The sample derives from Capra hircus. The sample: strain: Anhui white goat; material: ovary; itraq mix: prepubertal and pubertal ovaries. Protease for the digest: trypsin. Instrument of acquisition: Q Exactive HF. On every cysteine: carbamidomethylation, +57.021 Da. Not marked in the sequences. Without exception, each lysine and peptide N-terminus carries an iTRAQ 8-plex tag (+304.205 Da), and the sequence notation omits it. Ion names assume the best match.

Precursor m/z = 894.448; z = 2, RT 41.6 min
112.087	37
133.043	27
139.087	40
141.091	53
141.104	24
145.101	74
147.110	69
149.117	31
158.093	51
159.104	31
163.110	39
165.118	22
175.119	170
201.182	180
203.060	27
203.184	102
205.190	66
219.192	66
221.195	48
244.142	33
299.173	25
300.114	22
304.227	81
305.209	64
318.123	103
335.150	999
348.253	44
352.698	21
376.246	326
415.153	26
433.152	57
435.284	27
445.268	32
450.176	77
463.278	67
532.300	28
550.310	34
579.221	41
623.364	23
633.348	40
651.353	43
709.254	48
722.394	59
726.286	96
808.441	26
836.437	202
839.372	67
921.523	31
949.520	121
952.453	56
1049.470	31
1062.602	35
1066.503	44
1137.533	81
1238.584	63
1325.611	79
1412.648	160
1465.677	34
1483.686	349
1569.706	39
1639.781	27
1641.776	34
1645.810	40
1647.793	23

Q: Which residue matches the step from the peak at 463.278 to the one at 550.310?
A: Between the peaks lies a gap of 87.032, matching serine (S), for which the residue mass is 87.032.

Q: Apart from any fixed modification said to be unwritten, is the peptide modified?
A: No modification to report.

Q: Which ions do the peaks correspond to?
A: Imm-R-NH3 112.087, Imm-C(cam) 133.043, y(1)-NH3 158.093, y(1) 175.119, ANL internal 299.173, y(2)-NH3 318.123, y(2) 335.150, a(1) 348.253, b(1) 376.246, y(3)-NH3 433.152, a(2) 435.284, b(2)-H2O 445.268, y(3) 450.176, b(2) 463.278, b(3)-H2O 532.300, b(3) 550.310, y(4) 579.221, a(4) 623.364, b(4)-H2O 633.348, b(4) 651.353, y(5)-NH3 709.254, b(5) 722.394, y(5) 726.286, a(6) 808.441, b(6) 836.437, y(6) 839.372, a(7) 921.523, b(7) 949.520, y(7) 952.453, y(8)-NH3 1049.470, b(8) 1062.602, y(8) 1066.503, y(9) 1137.533, y(10) 1238.584, y(11) 1325.611, y(12) 1412.648

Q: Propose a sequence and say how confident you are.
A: ASSTANLIFEDCR
P(correct): 99%
Alternative assignments: none

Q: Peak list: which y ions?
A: y1, y2, y3, y4, y5, y6, y7, y8, y9, y10, y11 and y12.